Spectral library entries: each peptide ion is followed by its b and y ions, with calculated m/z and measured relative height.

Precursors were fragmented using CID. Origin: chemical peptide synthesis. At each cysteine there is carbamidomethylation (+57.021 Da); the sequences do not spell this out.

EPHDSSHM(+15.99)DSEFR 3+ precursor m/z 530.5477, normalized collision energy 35
1111.447;1 y9
937.383;1 y7
937.347;1 b8
800.324;20 y6
790.311;2 b7
730.797;1 y12++
708.262;1 b12++
682.270;27 y11++
653.289;22 y5
653.253;22 b6
634.728;15 b11++
613.741;39 y10++
570.207;2 b10++
566.221;1 b5
556.227;31 y9++
538.262;11 y4
526.691;3 b9++
512.711;14 y8++
479.188;2 b4
469.195;10 y7++
469.177;10 b8++
451.230;3 y3
400.666;19 y6++
395.659;1 b7++
364.162;4 b3
327.148;1 y5++
327.130;1 b6++
322.187;100 y2
227.103;2 b2
226.119;1 y3++
175.119;2 y1

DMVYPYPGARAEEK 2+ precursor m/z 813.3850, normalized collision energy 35
1479.657;4 b13
1379.695;1 y12
1350.615;13 b12
1280.627;13 y11
1221.572;1 b11
1150.535;2 b10
1117.564;100 y10
1020.511;7 y9
994.434;1 b9
923.397;1 b8
866.375;1 b7
857.448;41 y8
769.323;5 b6
760.395;3 y7
755.872;39 y13++
740.332;1 b13++
703.373;1 y6
690.351;14 y12++
640.817;61 y11++
632.336;8 y5
606.259;3 b5
559.285;41 y10++
510.759;4 y9++
509.206;6 b4
476.235;1 y4
429.227;5 y8++
405.198;1 y3
380.701;1 y7++
346.143;22 b3
276.155;4 y2
247.075;11 b2

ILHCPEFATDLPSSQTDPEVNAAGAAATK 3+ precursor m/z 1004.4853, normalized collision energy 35
1912.875;6 b17
1797.848;1 b16
1714.824;5 y18
1696.800;2 b15
1617.771;1 y17
1568.741;2 b14
1530.740;1 y16
1481.709;6 b13
1449.682;1 y28++
1443.707;4 y15
1433.172;5 b28++
1394.677;1 b12
1393.140;1 y27++
1382.648;4 b27++
1347.129;9 b26++
1324.611;5 y26++
1315.649;29 y14
1311.611;10 b25++
1297.625;67 b11
1276.092;3 b24++
1247.581;14 b23++
1244.596;1 y25++
1214.601;33 y13
1212.063;11 b22++
1184.541;18 b10
1176.544;2 b21++
1119.523;20 b20++
1099.574;90 y12
1069.989;12 b19++
1069.514;12 b9
1058.014;3 y22++
1022.495;3 y21++
971.971;2 y20++
968.466;9 b8
956.941;100 b17++
914.458;14 y19++
899.427;27 b16++
897.429;7 b7
873.479;11 y10
857.916;78 y18++
848.904;32 b15++
784.874;6 b14++
774.410;23 y9
765.873;7 y16++
750.360;4 b6
741.358;1 b13++
722.357;3 y15++
697.842;1 b12++
660.367;6 y8
658.328;2 y14++
649.316;7 b11++
621.318;1 b5
607.804;1 y13++
592.774;5 b10++
589.330;7 y7
550.291;20 y12++
524.265;3 b4
518.293;9 y6
461.272;1 y5
390.235;4 y4
364.234;1 b3
319.198;2 y3

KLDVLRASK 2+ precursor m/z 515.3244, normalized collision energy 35
901.547;43 y8
883.536;12 b8
796.504;3 b7
788.462;52 y7
725.467;3 b6
673.436;28 y6
574.367;18 y5
569.366;2 b5
461.283;7 y4
456.282;5 b4
451.277;100 y8++
442.272;19 b8++
398.756;1 b7++
394.735;4 y7++
363.237;1 b6++
357.213;15 b3
337.221;2 y6++
305.182;2 y3
285.186;1 b5++
242.186;7 b2
234.145;1 y2
231.145;1 y4++
147.113;1 y1

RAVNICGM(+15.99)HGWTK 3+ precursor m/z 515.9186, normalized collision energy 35
1112.509;1 b10
1105.492;1 y9
1055.487;1 b9
992.408;8 y8
918.428;19 b8
832.377;35 y7
775.356;8 y6
771.393;24 b7
714.372;14 b6
700.322;48 b12++
695.324;10 y12++
659.805;26 y11++
649.798;45 b11++
628.320;36 y5
610.271;8 y10++
556.758;20 b10++
554.341;53 b5
553.250;17 y9++
528.247;11 b9++
496.707;100 y8++
491.261;56 y4
459.718;37 b8++
441.257;72 b4
434.240;20 y3
416.692;26 y7++
388.181;15 y6++
386.200;13 b7++
357.689;8 b6++
327.214;18 b3
314.664;22 y5++
277.674;10 b5++
248.160;11 y2
246.134;2 y4++
228.146;6 b2
221.132;5 b4++
164.111;1 b3++
147.113;5 y1

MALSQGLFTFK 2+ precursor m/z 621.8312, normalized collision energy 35
1111.615;12 y10
1096.550;8 b10
1040.578;54 y9
949.481;8 b9
927.493;100 y8
848.433;19 b8
840.461;39 y7
712.403;78 y6
701.365;20 b7
655.381;9 y5
588.281;12 b6
556.311;14 y10++
542.297;42 y4
531.260;25 b5
520.792;64 y9++
464.250;7 y8++
403.201;12 b4
395.229;34 y3
328.194;1 y5++
316.169;28 b3
294.181;11 y2
203.085;17 b2